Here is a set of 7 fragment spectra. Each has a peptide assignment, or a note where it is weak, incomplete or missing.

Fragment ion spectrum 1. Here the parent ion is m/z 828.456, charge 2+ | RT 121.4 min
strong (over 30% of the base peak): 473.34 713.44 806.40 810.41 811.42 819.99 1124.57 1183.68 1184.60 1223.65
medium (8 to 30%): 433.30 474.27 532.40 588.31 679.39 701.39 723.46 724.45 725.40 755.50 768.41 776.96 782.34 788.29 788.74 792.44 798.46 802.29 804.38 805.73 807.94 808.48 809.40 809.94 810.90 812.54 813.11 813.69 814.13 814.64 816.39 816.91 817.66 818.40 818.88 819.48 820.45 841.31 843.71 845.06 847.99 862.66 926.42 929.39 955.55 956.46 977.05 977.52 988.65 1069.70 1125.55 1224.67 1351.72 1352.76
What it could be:
* [iTRAQ8plex]-QVFFELN[Deamidated]GQLR, very strong, 98%
Marked peaks: y4 473.34; b7 1183.68; y10 1223.65; b7 isotope 1184.60; y9 1124.57; b9-NH3 1351.72; b1 433.30; b4-NH3 809.40; y8 977.52; b5 955.55; precursor-H2O^2 819.48; b2 532.40; y9 isotope 1125.55; y5 588.31; b9-NH3 isotope 1352.76; b3 679.39; y6 701.39; y4 isotope 474.27; y10 isotope 1224.67; a4 798.46; b4-H2O 808.48

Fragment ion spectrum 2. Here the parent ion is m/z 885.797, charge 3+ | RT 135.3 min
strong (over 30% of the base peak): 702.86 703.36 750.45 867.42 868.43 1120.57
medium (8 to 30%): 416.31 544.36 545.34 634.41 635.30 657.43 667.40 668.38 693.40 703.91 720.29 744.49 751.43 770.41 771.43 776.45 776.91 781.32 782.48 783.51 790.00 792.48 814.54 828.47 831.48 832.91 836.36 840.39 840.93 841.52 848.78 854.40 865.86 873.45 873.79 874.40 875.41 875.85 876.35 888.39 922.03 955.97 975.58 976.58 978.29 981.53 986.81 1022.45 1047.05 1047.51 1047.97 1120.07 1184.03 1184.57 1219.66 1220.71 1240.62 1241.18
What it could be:
* [iTRAQ8plex]-IQTQMDVVNAFQSGSSIQGALR at M+1, strong, 85%
Marked peaks: b10^2 702.86; y5 544.36; y7 744.49; b18^2 1120.07; b11^2 776.45; y4 416.31; b8 1219.66; b8 isotope 1220.71; b15^2 955.97; y10 975.58; y6 657.43; b12^2 840.39; b21^2 1240.62; y8 831.48; y5 isotope 545.34

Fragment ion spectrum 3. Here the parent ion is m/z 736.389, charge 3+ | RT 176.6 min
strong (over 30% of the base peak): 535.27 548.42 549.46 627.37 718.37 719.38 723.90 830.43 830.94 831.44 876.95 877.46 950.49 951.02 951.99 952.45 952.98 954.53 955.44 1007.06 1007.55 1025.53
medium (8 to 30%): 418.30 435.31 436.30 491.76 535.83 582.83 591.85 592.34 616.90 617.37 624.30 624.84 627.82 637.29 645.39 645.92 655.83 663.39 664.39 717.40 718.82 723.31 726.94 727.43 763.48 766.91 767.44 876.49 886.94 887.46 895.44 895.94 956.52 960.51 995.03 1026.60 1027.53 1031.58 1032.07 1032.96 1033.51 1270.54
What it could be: not identified

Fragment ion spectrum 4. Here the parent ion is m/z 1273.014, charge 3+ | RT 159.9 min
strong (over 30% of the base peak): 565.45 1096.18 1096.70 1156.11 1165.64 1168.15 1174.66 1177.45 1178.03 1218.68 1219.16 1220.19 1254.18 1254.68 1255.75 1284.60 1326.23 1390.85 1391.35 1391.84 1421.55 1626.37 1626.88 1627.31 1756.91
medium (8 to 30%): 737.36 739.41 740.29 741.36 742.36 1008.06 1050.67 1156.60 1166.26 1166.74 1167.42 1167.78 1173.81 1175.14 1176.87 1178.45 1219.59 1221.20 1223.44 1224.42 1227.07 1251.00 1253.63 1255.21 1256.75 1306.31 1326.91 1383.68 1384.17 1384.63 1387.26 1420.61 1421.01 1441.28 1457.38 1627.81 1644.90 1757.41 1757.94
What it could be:
* [iTRAQ8plex]-NYSPYYNTIDDLK[iTRAQ8plex]DQIVDLTVGN[Deamidated]NK[iTRAQ8plex] at M+1, weak, 60%
Marked peaks: b14^2 1156.11; y2 565.45; b23^2 1626.37; y8 1165.64; b17^2 1326.23; b18^2 1384.17; y7 1050.67; y4 737.36; b9 1420.61

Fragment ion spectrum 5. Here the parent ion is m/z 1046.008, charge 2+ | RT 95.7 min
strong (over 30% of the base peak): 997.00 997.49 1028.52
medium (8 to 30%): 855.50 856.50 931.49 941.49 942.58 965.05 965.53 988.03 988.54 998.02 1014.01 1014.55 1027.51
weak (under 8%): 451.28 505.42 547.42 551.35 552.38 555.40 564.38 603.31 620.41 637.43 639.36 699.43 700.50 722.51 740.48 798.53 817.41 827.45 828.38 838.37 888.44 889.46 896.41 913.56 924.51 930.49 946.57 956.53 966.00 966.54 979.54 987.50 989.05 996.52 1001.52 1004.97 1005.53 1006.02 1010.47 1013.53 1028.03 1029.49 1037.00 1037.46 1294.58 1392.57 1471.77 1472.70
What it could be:
* [iTRAQ8plex]-TVDM[Oxidation]ES[Phospho]TEVFTK[iTRAQ8plex], strong, 95%
Marked peaks: precursor-H3PO4^2 997.49; y6 1028.52; b6-H3PO4 965.53; b3 620.41; y3 699.43; y6 isotope 1029.49; y1 451.28; b5 896.41; y2 552.38; b9-H3PO4 1294.58; b9 1392.57; y9 1471.77; b2 505.42; y3 isotope 700.50; y4 798.53; y9 isotope 1472.70

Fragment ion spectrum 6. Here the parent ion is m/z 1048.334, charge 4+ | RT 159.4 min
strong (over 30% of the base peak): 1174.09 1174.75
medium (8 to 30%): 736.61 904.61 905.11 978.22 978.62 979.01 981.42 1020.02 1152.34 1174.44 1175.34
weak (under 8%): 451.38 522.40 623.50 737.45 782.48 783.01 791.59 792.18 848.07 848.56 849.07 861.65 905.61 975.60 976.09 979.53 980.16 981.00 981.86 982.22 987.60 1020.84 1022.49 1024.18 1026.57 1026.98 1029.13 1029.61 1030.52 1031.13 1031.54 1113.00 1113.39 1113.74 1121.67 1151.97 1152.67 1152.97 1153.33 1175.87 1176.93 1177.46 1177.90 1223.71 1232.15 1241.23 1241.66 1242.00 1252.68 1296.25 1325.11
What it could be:
* [iTRAQ8plex]-GITSVVPSHQATVLLFEPSN[Deamidated]GTLLAVMDGNVITAK[iTRAQ8plex] at M+1, strong, 85%
Marked peaks: b16^2 978.22; y4 736.61; b15^2 904.61; y1 451.38; y3 623.50; b6 861.65; y8 1121.67; y4 isotope 737.45; y2 522.40; y9 1252.68

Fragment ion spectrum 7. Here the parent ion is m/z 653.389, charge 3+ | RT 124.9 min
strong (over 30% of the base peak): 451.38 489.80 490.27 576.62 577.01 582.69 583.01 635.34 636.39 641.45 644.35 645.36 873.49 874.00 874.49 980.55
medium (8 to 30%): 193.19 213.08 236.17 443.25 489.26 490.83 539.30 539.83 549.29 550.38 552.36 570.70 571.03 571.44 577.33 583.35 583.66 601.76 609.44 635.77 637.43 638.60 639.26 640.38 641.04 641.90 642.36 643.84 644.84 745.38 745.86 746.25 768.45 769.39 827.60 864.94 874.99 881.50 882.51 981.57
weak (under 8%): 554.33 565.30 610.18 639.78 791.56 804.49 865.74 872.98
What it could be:
* LVPELDTIVPLESTK[iTRAQ8plex], strong, 90%
Marked peaks: y6^2 489.80; y13^2 873.49; b9 980.55; y1 451.38; y7^2 or b10^2 539.30; b9 isotope 981.57; y3 639.26; y4 or b7 768.45; y2 or b5 552.36; y5 or b8 881.50; b2 213.08

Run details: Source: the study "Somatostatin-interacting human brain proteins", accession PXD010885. Species of origin: Homo sapiens. Affinity capture interactome study identifying human brain proteins that bind somatostatin. Biotinylated SST28, SST14 and a truncated control peptide (SST14Δ7–10) were used as baits on streptavidin beads with frontal lobe extracts from three non-dementia brains; eluates were iTRAQ 8-plex labelled and pooled for relative quantitation. The sample: material: brain frontal lobe extract; clinical group: non-dementia postmortem; extract: streptavidin affinity capture eluate with biotinylated somatostatin peptide baits; mixed baits: SST28, SST14, SST14Δ7–10 control. Proteolysis was carried out with trypsin. For these measurements the instrument was Orbitrap Fusion ETD and fragmentation was done by CID. Fragments were measured at unit resolution, so match them within 0.5 m/z.